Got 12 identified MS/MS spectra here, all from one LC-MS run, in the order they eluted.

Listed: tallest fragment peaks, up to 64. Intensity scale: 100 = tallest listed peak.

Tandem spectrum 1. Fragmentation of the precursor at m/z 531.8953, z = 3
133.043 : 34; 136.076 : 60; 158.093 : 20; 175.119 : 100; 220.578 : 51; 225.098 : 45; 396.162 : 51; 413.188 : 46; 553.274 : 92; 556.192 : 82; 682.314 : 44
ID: HSGNC(+57.02)IDQEGSAYR
Posterior probability: 90%
Formula: C63H96N22O25S
Error: +0.2 ppm
Cleavages seen: 6 of 13
Residues whose order the peaks leave open: H1-S2, G3-N4, I6-Q8, G10-Y13
Assigned peaks: y1 (175.12) | y5 (553.27) | y6 (682.31) | b2 (225.10) | b4 (396.16) | b5 (556.19) | y1-NH3 (158.09) | C(cam) immonium (133.04) | Y immonium (136.08)

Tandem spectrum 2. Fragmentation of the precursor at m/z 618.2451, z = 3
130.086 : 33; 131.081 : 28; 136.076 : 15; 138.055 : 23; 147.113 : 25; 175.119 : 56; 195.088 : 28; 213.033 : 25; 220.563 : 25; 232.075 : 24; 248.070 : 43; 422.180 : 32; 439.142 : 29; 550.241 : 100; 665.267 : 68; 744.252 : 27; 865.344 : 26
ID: SC(+57.02)AC(+57.02)AHGMLAEDGASC(+57.02)R
Posterior probability: 90%
Formula: C69H113N25O27S4
Error: +0.8 ppm
Cleavages seen: 7 of 16
Residues whose order the peaks leave open: S1-C2, A3-G7, M8-L9, A10-E11, G13-A14, S15-C16
Assigned peaks: y1 (175.12) | y3 (422.18) | y5 (550.24) | y6 (665.27) | y8 (865.34) | b2 (248.07) | b7 (744.25) | HG internal (195.09) | C(+57.02)A internal (232.08)

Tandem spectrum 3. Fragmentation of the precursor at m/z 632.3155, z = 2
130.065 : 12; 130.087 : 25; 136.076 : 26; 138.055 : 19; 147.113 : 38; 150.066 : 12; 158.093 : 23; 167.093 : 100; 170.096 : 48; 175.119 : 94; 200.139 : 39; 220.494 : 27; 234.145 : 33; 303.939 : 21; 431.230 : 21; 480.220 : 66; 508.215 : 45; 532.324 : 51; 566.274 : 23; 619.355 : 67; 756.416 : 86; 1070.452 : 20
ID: (-17.03)-QTTGHHSPLFR
Posterior probability: 90%
Formula: C56H82N18O16
Error: +0.7 ppm
Cleavages seen: 4 of 10
Residues whose order the peaks leave open: Q1-H5, P8-F10
Assigned peaks: y1 (175.12) | y4 (532.32) | y5 (619.36) | y6 (756.42) | b5 (508.22) | y1-NH3 (158.09) | a5 (480.22)

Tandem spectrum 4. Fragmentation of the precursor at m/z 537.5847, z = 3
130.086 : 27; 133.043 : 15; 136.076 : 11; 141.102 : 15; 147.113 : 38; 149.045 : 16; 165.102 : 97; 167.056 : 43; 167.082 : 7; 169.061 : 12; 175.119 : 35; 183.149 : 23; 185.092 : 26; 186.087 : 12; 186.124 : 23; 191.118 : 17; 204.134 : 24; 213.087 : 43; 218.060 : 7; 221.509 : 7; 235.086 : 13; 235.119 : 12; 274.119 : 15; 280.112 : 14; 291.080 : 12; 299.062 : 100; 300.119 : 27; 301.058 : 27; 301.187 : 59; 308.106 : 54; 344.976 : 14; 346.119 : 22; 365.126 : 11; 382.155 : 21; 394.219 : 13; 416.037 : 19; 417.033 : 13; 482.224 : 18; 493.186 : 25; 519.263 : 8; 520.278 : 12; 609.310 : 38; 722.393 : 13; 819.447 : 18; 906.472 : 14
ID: FC(+57.02)GQPDSPLGNHPGK
Posterior probability: 99%
Formula: C69H103N21O22S
Error: +1.0 ppm
Cleavages seen: 10 of 14
Residues whose order the peaks leave open: F1-C2, P5-D6, G10-H12
Assigned peaks: y1 (147.11) | y2 (204.13) | y3 (301.19) | y6 (609.31) | y7 (722.39) | y8 (819.45) | y9 (906.47) | b2 (308.11) | b3 (365.13) | b4 (493.19) | y1-NH3 (130.09) | y2-H2O (186.12) | a2 (280.11) | PDS internal (300.12) | C(+57.02)GQ internal (346.12) | PLGNH internal (519.26) | C(cam) immonium (133.04)

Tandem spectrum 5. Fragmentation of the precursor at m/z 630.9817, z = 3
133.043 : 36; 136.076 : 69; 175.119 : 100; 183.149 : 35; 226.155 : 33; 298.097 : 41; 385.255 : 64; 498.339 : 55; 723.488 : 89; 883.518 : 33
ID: LPC(+57.02)HENQEC(+57.02)PKLPLR
Posterior probability: 90%
Formula: C80H131N25O24S2
Error: -0.4 ppm
Cleavages seen: 5 of 14
Residues whose order the peaks leave open: L1-E8, P10-K11, P13-L14
Assigned peaks: y1 (175.12) | y3 (385.26) | y4 (498.34) | y6 (723.49) | y7 (883.52) | a2 (183.15) | PK internal (226.16) | C(+57.02)H internal (298.10) | C(cam) immonium (133.04)

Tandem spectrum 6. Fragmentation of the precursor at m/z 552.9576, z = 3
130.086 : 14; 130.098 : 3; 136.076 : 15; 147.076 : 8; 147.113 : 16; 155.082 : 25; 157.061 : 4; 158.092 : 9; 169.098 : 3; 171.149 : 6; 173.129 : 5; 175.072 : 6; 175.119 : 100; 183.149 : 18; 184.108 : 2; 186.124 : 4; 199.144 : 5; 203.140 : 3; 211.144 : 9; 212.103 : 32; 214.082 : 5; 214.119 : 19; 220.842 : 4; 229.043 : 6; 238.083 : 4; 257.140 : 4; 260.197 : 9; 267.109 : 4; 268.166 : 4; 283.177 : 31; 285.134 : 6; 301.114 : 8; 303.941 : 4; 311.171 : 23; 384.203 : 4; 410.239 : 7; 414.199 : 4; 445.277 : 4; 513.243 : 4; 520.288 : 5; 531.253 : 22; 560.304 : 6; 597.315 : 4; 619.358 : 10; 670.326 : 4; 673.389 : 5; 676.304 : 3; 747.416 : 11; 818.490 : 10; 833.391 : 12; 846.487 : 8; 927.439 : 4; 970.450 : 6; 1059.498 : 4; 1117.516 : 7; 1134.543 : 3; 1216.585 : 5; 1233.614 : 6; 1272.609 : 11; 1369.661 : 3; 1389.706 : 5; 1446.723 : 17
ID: LPGGVVFHYRPGSDR
Posterior probability: 90%
Formula: C75H113N23O20
Error: -1.4 ppm
Cleavages seen: 6 of 14
Residues whose order the peaks leave open: L1-P2, G4-V5, F7-R10, P11-D14
Assigned peaks: y1 (175.12) | y5 (531.25) | y9 (1134.54) | y10 (1233.61) | y12 (1389.71) | y13 (1446.72) | b2 (211.14) | b3 (268.17) | y1-NH3 (158.09) | y5-H2O (513.24) | y6-NH3 (670.33) | y7-NH3 (833.39) | y8-NH3 (970.45) | y9-NH3 (1117.52) | y10-NH3 (1216.59) | a2 (183.15) | PGG internal (212.10) | GGV internal (214.12) | PGGV internal (311.17) | VFH internal (384.20) | PGGVV internal (410.24) | Y immonium (136.08)

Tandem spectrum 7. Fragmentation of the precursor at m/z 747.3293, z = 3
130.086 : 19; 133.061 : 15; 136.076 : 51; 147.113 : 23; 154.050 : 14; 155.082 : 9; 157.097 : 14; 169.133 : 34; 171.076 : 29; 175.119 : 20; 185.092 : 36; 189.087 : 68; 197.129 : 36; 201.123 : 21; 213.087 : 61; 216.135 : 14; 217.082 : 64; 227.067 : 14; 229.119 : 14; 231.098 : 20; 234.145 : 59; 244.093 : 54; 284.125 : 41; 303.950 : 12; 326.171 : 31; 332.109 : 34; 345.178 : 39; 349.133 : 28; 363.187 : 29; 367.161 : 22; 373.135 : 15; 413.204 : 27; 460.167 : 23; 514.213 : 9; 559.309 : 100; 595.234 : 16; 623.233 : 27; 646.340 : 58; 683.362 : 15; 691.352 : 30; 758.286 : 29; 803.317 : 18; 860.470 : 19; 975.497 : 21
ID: SEDQYPDATEEDLTSPVESK
Posterior probability: 99%
Formula: C93H142N22O42
Error: +0.4 ppm
Cleavages seen: 11 of 19
Residues whose order the peaks leave open: S1-E2, P6-E11, L13-T14, P16-V17
Assigned peaks: y1 (147.11) | y2 (234.15) | y3 (363.19) | y5 (559.31) | y6 (646.34) | y8 (860.47) | y9 (975.50) | b2 (217.08) | b3 (332.11) | b4 (460.17) | b5 (623.23) | y1-NH3 (130.09) | y2-H2O (216.14) | y3-H2O (345.18) | a2 (189.09) | a5 (595.23) | SP-CO internal (157.10) | PV-CO internal (169.13) | SP internal (185.09) | PV internal (197.13) | DL-CO internal (201.12) | PD internal (213.09) | DL internal (229.12) | TE internal (231.10) | DQ internal (244.09) | PDA internal (284.13) | PVE internal (326.17) | EDQ internal (373.14) | SPVE internal (413.20) | PDATE internal (514.21) | Y immonium (136.08)

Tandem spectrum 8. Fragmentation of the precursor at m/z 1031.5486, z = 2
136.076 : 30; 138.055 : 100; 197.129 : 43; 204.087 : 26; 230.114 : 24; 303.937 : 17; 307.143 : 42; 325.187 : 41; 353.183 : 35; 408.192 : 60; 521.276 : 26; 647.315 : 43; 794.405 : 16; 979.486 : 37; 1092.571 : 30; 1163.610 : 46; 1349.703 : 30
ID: LTQPSSVSVALGQTATITC(+57.02)K
Posterior probability: 90%
Formula: C87H152N24O31S
Error: +2.4 ppm
Cleavages seen: 8 of 19
Residues whose order the peaks leave open: L1-V7, S8-V9, G12-Q13, T14-T16, C19-K20
Assigned peaks: y2 (307.14) | y3 (408.19) | y4 (521.28) | y7 (794.41) | y9 (979.49) | y10 (1092.57) | y11 (1163.61) | y13 (1349.70) | b2-H2O (197.13) | b3-H2O (325.19) | TQ internal (230.11)

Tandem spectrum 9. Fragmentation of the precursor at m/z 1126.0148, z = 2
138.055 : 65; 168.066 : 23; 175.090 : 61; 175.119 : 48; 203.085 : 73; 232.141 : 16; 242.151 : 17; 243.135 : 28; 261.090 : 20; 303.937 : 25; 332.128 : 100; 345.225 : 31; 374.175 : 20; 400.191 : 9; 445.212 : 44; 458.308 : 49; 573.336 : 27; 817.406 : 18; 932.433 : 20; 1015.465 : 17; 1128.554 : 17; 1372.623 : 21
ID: AMELLQEEDLM(+15.99)DEDDIAVR
Posterior probability: 99%
Formula: C92H151N23O38S2
Error: +5.3 ppm
Cleavages seen: 9 of 18
Residues whose order the peaks leave open: A1-M2, L5-M11, E13-D14, A17-V18
Assigned peaks: y1 (175.12) | y3 (345.23) | y4 (458.31) | y5 (573.34) | y7 (817.41) | y8 (932.43) | b2 (203.09) | b3 (332.13) | b4 (445.21) | y9-CH4SO (1015.47) | y10-CH4SO (1128.55) | y12-CH4SO (1372.62) | a2 (175.09) | LQ internal (242.15) | EL internal (243.14) | ME internal (261.09) | MEL internal (374.18)

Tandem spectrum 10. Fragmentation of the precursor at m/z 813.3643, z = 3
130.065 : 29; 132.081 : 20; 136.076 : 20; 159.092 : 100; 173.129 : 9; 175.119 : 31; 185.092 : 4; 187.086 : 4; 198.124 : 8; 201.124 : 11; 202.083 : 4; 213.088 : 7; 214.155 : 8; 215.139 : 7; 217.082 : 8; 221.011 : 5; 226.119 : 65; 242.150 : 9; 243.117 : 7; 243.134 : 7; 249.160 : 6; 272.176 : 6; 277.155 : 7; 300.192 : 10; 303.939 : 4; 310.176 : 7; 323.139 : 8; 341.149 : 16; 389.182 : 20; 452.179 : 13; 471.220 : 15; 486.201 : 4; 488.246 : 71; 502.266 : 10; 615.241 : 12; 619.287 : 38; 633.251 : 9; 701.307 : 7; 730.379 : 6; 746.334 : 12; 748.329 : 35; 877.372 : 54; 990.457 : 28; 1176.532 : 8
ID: EDPQYLLDSNSWIEEMPSER
Posterior probability: 90%
Formula: C105H156N26O39S
Error: -1.4 ppm
Cleavages seen: 9 of 19
Residues whose order the peaks leave open: E1-Y5, L7-S11, P17-E19
Assigned peaks: y1 (175.12) | y4 (488.25) | y5 (619.29) | y6 (748.33) | y7 (877.37) | y8 (990.46) | y9 (1176.53) | b5 (633.25) | b6 (746.33) | y4-NH3 (471.22) | b4-H2O (452.18) | b5-H2O (615.24) | a2 (217.08) | PS internal (185.09) | PQ-CO internal (198.12) | SN internal (202.08) | DP internal (213.09) | IE-CO internal (215.14) | PQ internal (226.12) | IE internal (243.13) | YL-CO internal (249.16) | YL internal (277.16) | DPQ internal (341.15) | PQY internal (389.18) | PQYL internal (502.27) | PQYLLD internal (730.38) | Y immonium (136.08) | W immonium (159.09)

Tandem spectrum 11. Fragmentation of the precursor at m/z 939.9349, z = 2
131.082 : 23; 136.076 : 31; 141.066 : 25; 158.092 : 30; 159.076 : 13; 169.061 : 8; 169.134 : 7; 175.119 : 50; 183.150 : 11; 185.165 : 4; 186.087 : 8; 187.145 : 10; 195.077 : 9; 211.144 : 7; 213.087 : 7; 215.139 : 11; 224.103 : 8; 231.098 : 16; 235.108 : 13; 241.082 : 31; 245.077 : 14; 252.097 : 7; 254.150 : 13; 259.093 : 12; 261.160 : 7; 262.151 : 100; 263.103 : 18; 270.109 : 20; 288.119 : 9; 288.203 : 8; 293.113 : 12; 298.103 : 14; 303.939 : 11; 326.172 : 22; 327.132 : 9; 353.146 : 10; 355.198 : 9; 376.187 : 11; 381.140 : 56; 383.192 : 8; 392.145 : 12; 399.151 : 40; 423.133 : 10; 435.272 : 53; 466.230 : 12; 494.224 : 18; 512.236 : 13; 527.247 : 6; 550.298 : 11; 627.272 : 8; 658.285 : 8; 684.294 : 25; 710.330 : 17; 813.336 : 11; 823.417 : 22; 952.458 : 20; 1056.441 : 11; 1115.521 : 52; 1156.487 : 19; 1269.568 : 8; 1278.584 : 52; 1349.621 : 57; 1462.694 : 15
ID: EEGTLAYYEIC(+57.02)DFLR
Posterior probability: 99%
Formula: C84H123N19O28S
Error: +2.5 ppm
Cleavages seen: 12 of 14
Residues whose order the peaks leave open: G3-T4
Assigned peaks: y1 (175.12) | y2 (288.20) | y3 (435.27) | y4 (550.30) | y5 (710.33) | y6 (823.42) | y7 (952.46) | y8 (1115.52) | y9 (1278.58) | y10 (1349.62) | y11 (1462.69) | b2 (259.09) | y1-NH3 (158.09) | b2-H2O (241.08) | b3-H2O (298.10) | b4-H2O (399.15) | b5-H2O (512.24) | a2 (231.10) | a3 (288.12) | GT-CO internal (131.08) | GT-H2O internal (141.07) | GT internal (159.08) | TL-CO internal (187.15) | TL internal (215.14) | AY internal (235.11) | FL internal (261.16) | DF internal (263.10) | YE internal (293.11) | YY internal (327.13) | DFL internal (376.19) | C(+57.02)DF internal (423.13) | Y immonium (136.08)

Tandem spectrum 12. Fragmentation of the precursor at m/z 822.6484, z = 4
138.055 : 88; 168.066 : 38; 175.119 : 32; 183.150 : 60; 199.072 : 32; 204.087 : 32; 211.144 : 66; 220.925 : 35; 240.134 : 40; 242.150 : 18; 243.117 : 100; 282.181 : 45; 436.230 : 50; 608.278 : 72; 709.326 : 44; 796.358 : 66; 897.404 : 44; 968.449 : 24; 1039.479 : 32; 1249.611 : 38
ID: GSLFQVASLQDC(+57.02)FLQQSEPLAATSTGDFNR
Posterior probability: 90%
Formula: C142H219N39O49S
Error: +2.4 ppm
Cleavages seen: 9 of 29
Residues whose order the peaks leave open: G1-E18, P19-L20, G26-D27, F28-N29
Assigned peaks: y1 (175.12) | y3 (436.23) | y5 (608.28) | y6 (709.33) | y7 (796.36) | y8 (897.40) | y9 (968.45) | y10 (1039.48) | y12 (1249.61) | b3-H2O (240.13) | PL-CO internal (183.15) | PL internal (211.14) | LQ internal (242.15) | PLA internal (282.18)

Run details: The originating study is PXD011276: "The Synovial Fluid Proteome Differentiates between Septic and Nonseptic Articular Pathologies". The sample originates from Equus caballus. Synovial fluid treated with hyaluronidase, low-abundance proteins enriched with ProteoMiner beads, on-bead trypsin digestion with RapiGest; nano-LC C18 2 h gradient, Q Exactive HF positive DDA top12 HCD; Progenesis QI label-free quantification. Conditions of this sample: material: synovial fluid; health: osteochondrosis; extract: ProteoMiner low-abundance protein enrichment, on-bead tryptic digest. The proteins were cleaved with trypsin.